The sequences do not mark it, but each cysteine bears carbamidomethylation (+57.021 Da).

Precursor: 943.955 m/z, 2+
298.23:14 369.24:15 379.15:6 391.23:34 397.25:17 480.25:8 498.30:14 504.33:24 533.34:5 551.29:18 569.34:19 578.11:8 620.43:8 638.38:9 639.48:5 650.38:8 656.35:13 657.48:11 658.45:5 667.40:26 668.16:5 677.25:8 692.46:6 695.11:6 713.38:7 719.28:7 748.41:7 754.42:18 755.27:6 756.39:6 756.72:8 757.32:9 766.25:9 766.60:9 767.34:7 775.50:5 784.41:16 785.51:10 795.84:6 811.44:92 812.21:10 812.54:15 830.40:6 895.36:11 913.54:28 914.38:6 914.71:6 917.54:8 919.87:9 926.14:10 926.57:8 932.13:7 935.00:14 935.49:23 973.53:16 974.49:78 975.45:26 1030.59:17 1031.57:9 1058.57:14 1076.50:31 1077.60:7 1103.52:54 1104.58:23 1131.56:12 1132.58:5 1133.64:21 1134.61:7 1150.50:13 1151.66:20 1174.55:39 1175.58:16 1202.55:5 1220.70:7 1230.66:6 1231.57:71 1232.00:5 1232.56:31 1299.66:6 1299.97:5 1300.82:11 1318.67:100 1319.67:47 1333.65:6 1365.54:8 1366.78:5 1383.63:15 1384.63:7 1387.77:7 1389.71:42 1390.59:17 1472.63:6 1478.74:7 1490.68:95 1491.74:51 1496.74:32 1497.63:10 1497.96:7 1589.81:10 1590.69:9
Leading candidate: SPLVTASGAEYGSYISER
Est. probability: 0.99
Also possible: n/a
PTMs: none
Formula: C82H127N21O30
Intensity explained: 74%
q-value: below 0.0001
Source protein: SnoaL-like domain-containing protein (AB1Y20_021367, A0AB34JKE6)
Location: 129-146
Organism: Prymnesium parvum
Neutral mass: 1885.895 Da
Order taken from the database: S1-L3, S16-R18
Identified fragments:
- b3, 298.23
- a4, 369.24
- b4-H2O, 379.15
- y3, 391.23
- b4, 397.25
- b5-H2O, 480.25
- b5, 498.30
- y4, 504.33
- b6-H2O, 551.29
- b6, 569.34
- b7-H2O, 638.38
- y5-NH3, 650.38
- b7, 656.35
- y5, 667.40
- b8, 713.38
- y6, 754.42
- y6 isotope, 755.27
- b9, 784.41
- b9 isotope, 785.51
- y7, 811.44
- b10, 913.54
- b10 isotope, 914.38
- precursor-H2O^2, 935.00
- y8, 974.49
- y8 isotope, 975.45
- b11-H2O, 1058.57
- b11, 1076.50
- b11 isotope, 1077.60
- y9, 1103.52
- y9 isotope, 1104.58
- b12, 1133.64
- b12 isotope, 1134.61
- y10, 1174.55
- y10 isotope, 1175.58
- b13-H2O, 1202.55
- b13, 1220.70
- y11, 1231.57
- y12, 1318.67
- y12 isotope, 1319.67
- b14, 1383.63
- b14 isotope, 1384.63
- y13, 1389.71
- y13 isotope, 1390.59
- y14-H2O, 1472.63
- b15-H2O, 1478.74
- y14, 1490.68
- y14 isotope, 1491.74
- b15, 1496.74
- b15 isotope, 1497.63
- y15, 1589.81
- y15 isotope, 1590.69

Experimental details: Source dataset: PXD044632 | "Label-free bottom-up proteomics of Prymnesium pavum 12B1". Species: Prymnesium parvum. Lyophilized cells lysed in urea/SDS buffer, sonicated, reduced (DTT), alkylated (IAA), trypsin digested; nanoLC C18 (150 mm) 183-min gradient, Orbitrap Fusion positive mode, data-dependent HCD with ion-trap MS2. Sample details: strain: 12B1; material: lyophilized cell pellet; extract: tryptic peptides (urea/SDS lysate). Enzyme used for proteolysis: trypsin. Acquired on Orbitrap Fusion with CID. Fragment masses are of low resolution, good to about 0.5 m/z.